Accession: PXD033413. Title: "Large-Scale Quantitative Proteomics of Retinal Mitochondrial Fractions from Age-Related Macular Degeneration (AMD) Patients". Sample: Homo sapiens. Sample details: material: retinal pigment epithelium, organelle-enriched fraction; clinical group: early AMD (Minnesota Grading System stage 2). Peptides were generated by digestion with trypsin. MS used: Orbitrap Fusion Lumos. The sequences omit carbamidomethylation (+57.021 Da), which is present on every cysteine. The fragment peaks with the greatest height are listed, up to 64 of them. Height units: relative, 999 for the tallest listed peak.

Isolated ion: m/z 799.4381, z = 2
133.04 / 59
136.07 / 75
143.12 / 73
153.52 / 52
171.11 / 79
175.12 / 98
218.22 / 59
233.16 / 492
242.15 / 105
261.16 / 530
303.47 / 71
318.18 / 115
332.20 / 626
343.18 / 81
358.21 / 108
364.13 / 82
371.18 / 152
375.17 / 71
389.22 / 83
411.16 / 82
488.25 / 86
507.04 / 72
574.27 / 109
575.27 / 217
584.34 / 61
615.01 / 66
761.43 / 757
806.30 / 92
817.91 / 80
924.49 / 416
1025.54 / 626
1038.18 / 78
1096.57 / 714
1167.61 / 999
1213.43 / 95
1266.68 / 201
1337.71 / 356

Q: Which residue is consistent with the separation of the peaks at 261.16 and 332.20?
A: The spacing of 71.04 matches alanine (A), whose residue mass is 71.04.

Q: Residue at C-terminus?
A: R = arginine.

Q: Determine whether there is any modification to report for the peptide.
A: No reportable modification.

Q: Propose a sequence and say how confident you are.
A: IFAVAATYPYQVVR
Estimated confidence: 99%

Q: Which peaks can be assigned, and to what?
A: Y immonium 136.07, int(AV-CO) 143.12, int(AV) 171.11, y1 175.12, a2 233.16, int(AVA) 242.15, b2 261.16, b3 332.20, int(FAVA) 389.22, int(PYQV) 488.25, y6 761.43, y7 924.49, y8 1025.54, y9 1096.57, y10 1167.61, y11 1266.68, y12 1337.71

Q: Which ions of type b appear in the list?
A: b2 and b3.

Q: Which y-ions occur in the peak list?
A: y1, y6, y7, y8, y9, y10, y11 and y12.